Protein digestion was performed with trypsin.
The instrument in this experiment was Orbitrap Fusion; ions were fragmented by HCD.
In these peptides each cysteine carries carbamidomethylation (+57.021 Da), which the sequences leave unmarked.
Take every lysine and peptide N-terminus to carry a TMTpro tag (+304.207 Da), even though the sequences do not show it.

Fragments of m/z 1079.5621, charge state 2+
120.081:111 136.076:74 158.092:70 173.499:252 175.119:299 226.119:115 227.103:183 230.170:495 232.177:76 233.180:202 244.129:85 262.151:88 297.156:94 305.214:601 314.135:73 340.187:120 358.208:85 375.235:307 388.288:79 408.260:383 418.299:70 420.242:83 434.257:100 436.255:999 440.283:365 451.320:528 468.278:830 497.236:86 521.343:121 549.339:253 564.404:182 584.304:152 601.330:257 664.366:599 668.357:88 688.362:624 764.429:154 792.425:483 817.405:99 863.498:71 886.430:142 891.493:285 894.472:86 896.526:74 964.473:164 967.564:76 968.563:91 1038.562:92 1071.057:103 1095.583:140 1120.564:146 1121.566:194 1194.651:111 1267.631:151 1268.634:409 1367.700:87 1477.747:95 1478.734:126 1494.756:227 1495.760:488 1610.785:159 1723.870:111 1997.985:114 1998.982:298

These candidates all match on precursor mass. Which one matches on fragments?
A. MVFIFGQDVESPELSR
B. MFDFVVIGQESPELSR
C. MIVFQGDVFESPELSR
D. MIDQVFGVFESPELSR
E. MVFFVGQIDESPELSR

Answer: D

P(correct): 0.99
Assigned peaks:
ion	m/z
imm F	120.081
y1-NH3	158.092
y1	175.119
int(PE)	227.103
y2	262.151
whole tag	305.214
int(ESP)	314.135
int(PEL)	340.187
y3-NH3	358.208
y3	375.235
a1	408.260
b1	436.255
a2	521.343
b2	549.339
y5-NH3	584.304
y5	601.330
b3	664.366
y6	688.362
a4	764.429
b4	792.425
y7	817.405
a5	863.498
b5	891.493
y8	964.473
b6	1038.562
parent-NH3 2+	1071.057
b7	1095.583
y10	1120.564
y10 isotope	1121.566
b8	1194.651
y11	1267.631
y13	1494.756